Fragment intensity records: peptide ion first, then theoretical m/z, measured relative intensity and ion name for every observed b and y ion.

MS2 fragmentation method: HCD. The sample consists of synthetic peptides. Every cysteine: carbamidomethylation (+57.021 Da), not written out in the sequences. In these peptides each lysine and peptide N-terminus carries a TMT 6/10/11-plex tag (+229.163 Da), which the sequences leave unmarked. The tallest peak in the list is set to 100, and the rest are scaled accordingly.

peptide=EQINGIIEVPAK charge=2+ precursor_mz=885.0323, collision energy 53
359.213	100	b1
376.276	22	y1
447.313	8	y2
487.271	73	b2
544.366	18	y3
600.355	14	b3
643.434	2	y4
714.398	20	b4
771.420	25	b5
884.504	6	b6
997.588	2	b7

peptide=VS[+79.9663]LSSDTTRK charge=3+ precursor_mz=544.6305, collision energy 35
317.216	4	y3^2+
329.239	13	b1
367.740	100	y4^2+
376.276	32	y1
425.253	4	y5^2+
468.769	3	y6^2+
496.237	3	b2
568.827	17	y8^2+
609.321	2	b3
898.412	4	b6
1023.563	2	y7

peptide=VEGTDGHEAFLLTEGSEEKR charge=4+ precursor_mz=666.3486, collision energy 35
175.119	14	y1
266.692	14	y2^2+
329.239	10	b1
331.213	5	y3^2+
458.281	11	b2
463.232	38	b7^2+
467.761	19	y6^2+
515.303	5	b3
527.754	65	b8^2+
532.283	3	y7^2+
532.377	8	y2
563.272	50	b9^2+
582.807	17	y8^2+
616.350	8	b4
636.807	14	b10^2+
639.349	32	y9^2+
695.891	34	y10^2+
731.377	51	b5
769.425	40	y11^2+
788.399	100	b6
804.943	40	y12^2+
869.465	20	y13^2+
925.458	6	b7
934.516	11	y6
1063.558	7	y7
1164.606	15	y8
1277.690	5	y9